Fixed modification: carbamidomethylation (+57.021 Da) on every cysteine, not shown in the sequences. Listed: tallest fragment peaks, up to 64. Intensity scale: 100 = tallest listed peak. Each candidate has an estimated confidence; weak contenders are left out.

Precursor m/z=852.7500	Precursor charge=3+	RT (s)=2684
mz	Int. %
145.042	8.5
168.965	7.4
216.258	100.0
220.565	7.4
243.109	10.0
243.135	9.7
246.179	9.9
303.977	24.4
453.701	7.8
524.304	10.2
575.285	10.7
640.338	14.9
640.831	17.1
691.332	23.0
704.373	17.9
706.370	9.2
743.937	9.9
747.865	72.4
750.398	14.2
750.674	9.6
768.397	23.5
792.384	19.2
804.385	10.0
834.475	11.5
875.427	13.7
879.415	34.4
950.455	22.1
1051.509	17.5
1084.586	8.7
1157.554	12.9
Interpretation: ELGSGPARPPPVAM[Oxidation]ETASTGASDVSR (prob. 0.90)
Mods: oxidation on M14; Elemental formula: C105H174N32O40S; Mass error: -0.2 ppm; Intensity explained: 31%; Bond coverage: 7 of 25; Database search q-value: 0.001
Assignments:
243.14 b2
691.33 y7
750.40 b8-H2O
768.40 b8
792.38 y8
879.42 y9
950.46 y10
1051.51 y11
1157.55 y24²⁺

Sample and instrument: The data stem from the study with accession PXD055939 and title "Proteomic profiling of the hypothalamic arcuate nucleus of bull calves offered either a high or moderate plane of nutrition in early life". Sample organism: Bos taurus. Conditions of this sample: material: hypothalamic arcuate nucleus. The digesting enzyme was trypsin. MS2 spectra: HCD, acquired on Q Exactive HF.